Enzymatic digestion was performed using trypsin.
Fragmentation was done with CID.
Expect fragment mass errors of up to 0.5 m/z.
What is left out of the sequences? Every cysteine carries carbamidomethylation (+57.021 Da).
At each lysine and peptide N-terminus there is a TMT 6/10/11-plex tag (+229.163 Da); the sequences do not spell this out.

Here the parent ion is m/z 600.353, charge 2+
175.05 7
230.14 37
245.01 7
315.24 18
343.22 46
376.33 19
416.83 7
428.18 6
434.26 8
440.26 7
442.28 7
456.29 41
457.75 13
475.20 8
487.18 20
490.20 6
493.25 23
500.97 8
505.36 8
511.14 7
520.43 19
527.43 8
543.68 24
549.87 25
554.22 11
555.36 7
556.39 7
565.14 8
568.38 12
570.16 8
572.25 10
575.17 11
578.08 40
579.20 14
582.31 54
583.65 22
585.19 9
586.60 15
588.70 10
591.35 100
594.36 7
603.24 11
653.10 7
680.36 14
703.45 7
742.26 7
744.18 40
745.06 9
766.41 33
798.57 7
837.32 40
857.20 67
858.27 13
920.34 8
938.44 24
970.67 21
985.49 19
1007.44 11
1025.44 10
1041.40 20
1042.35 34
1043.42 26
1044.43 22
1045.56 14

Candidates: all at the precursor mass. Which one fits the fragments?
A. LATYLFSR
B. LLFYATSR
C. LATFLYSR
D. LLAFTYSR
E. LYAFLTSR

Chosen: B (LLFYATSR). Totals of matched b and y ions: 5 for A, 11 for B, 5 for C, 8 for D and 6 for E.

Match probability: 0.99
Fragment matches: y1 at 175.05, y2-NH3 at 245.01, a1 at 315.24, b1 at 343.22, a2 at 428.18, y4 at 434.26, b2 at 456.29, a3 at 575.17, b3-H2O at 585.19, prec-H2O(2+) at 591.35, b3 at 603.24, y6 at 744.18, y6 M+1 at 745.06, b4 at 766.41, b5 at 837.32, y7 at 857.20, y7 M+1 at 858.27, b6-H2O at 920.34, b6 at 938.44, b7-H2O at 1007.44, b7 at 1025.44